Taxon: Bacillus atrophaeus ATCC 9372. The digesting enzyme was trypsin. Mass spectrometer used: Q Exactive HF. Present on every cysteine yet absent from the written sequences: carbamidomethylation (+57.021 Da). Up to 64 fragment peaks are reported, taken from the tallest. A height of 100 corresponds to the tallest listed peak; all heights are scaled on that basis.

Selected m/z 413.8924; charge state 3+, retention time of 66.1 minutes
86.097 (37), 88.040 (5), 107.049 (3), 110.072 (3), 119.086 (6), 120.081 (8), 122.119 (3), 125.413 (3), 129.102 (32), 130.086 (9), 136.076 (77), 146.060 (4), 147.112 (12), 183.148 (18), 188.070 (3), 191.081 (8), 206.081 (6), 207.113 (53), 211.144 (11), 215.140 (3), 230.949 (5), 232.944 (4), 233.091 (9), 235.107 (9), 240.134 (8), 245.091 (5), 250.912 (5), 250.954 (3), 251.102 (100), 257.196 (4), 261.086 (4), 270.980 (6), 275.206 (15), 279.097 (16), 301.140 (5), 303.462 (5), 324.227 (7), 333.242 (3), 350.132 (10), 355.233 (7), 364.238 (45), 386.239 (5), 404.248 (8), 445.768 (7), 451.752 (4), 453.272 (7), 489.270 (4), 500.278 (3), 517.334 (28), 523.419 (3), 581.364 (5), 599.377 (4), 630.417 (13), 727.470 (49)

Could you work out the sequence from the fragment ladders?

Taking the precursor at m/z 413.8924 with its charge of 3+, we get a neutral mass of 1238.655 Da.

Stepping through the y ions from the C-terminus, beginning from water plus a proton (19.018):
y1 147.112: +128.094 = K
y2 275.206: +128.094 = K
y3 404.248: +129.042 = E
y4 517.334: +113.086 = L/I
y5 630.417: +113.083 = L/I
y6 727.470: +97.053 = P
From the last y ion to the whole peptide (MH+): 512.19 = an unread stretch

From a start of one proton (1.007), the b ions read from the N-terminal end:
b2 279.097: +278.090 = possibly D + Y, or F + M, or M + M(+15.99)
b3 350.132: +71.035 = A

The complement of y 727.470 lies 163.07 from b 350.132: Y

That gives (278.090 Da)AYPLLEKK; these steps do not settle the rest. I and L are not distinguished.

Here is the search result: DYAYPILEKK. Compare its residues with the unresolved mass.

278.090 Da is DY, whose residues add up to 278.090.
Whole peptide: calculated 1238.655 Da, measured 1238.655.

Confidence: 99%
Fragment matches: imm. L/I (86.097) | a1 (88.040) | y1-H2O (129.102) | y1-NH3 (130.086) | imm. Y (136.076) | y1 (147.112) | internal-PI-CO (183.148) | internal-YA-CO (207.113) | internal-PI (211.144) | internal-YA (235.107) | a2 (251.102) | y2-H2O (257.196) | b2-H2O (261.086) | y2 (275.206) | b2 (279.097) | internal-PIL (324.227) | b3 (350.132) | y6-H2O^2 (355.233) | y6^2 (364.238) | y3-H2O (386.239) | y3 (404.248) | y7^2 (445.768) | internal-PILE (453.272) | y4 (517.334) | internal-PILEK (581.364) | y5 (630.417) | y6 (727.470)